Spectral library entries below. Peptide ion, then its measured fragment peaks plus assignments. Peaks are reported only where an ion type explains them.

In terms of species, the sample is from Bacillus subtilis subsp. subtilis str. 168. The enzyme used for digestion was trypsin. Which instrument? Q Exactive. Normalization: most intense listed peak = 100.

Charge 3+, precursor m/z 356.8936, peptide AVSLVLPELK
486.293 → 100 y4
227.103 → 91 internal-PE
260.197 → 78 y2
371.229 → 62 b4
143.118 → 57 a2
353.219 → 56 b4-H2O
171.113 → 44 b2
199.108 → 43 internal-PE-CO
173.129 → 43 internal-SL-CO
240.135 → 40 b3-H2O
258.146 → 37 b3
340.187 → 31 internal-LPE
147.114 → 30 y1
300.193 → 28 y5++
129.102 → 28 y1-H2O
243.649 → 27 y4++
201.124 → 26 internal-SL
130.087 → 17 y1-NH3
343.233 → 13 a4
599.375 → 10 y5
389.242 → 10 y3
242.187 → 9 y2-H2O
183.114 → 5 internal-SL-H2O
Confidence: very high

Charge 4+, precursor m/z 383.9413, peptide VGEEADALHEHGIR
748.385 → 100 y6
129.102 → 89 a2
110.072 → 84 imm H
611.327 → 54 y5
482.287 → 52 y4
175.121 → 44 y1
102.055 → 29 imm E
157.097 → 21 b2
345.224 → 18 y3
932.509 → 17 y8
316.114 → 13 internal-GEE
1118.571 → 12 y10
1047.530 → 12 y9
431.239 → 11 y7++
298.104 → 11 internal-GEE-H2O
258.109 → 11 internal-ADA
1247.618 → 8 y11
158.093 → 7 y1-NH3
861.469 → 7 y7
112.087 → 6 imm R-NH3
437.214 → 6 internal-DALH
451.231 → 4 internal-ALHE
322.187 → 4 internal-ALH
Confidence: very high